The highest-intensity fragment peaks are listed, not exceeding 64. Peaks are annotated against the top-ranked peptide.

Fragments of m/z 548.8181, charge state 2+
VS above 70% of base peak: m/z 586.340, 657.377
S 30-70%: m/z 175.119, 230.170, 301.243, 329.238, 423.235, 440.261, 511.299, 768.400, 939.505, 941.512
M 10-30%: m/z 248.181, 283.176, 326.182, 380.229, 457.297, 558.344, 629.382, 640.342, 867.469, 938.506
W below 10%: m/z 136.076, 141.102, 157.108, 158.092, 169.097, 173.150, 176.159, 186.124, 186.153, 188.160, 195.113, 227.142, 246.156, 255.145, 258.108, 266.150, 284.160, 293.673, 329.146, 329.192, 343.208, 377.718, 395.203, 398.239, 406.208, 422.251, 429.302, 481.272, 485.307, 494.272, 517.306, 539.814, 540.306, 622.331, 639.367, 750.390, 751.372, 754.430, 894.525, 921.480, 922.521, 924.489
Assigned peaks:
ion	m/z
int. AP-CO	141.102
y1-H2O	157.108
y1-NH3	158.092
int. AP	169.097
y1	175.119
int. PP	195.113
tag ion	230.170
y2	246.156
int. QE	258.108
int. APP	266.150
a1	301.243
y3-NH3	326.182
int. QEA	329.146
b1	329.238
y3	343.208
y4-H2O	422.251
y4-NH3	423.235
a2	429.302
y4	440.261
b2	457.297
y5-NH3	494.272
y5	511.299
parent-H2O++	539.814
parent-NH3++	540.306
a3	558.344
b3	586.340
y6-H2O	622.331
a4	629.382
b4-H2O	639.367
y6	640.342
b4	657.377
y7-H2O	750.390
y7-NH3	751.372
b5	754.430
y7	768.400
a7	894.525
b7	922.521
Possible peptides:
  [TMT6plex]-VQEAPPAR | confident
PTMs: a TMT 6/10/11-plex tag on the N-terminus; Bond coverage: 7 of 7; Source protein: COP9 signalosome complex subunit 8 (CSN8, Q7KTH8); Residues the ladder does not order: none

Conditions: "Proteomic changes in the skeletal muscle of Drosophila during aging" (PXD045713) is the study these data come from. Source organism: Drosophila melanogaster. Recorded for this sample: run type: fraction series; strain: w1118; material: thorax (skeletal muscle), male; mixed conditions: age 1 week and 8 weeks; fraction: 4. Peptides were produced with trypsin as the protease. Fragmentation: HCD; instrument: Orbitrap Fusion.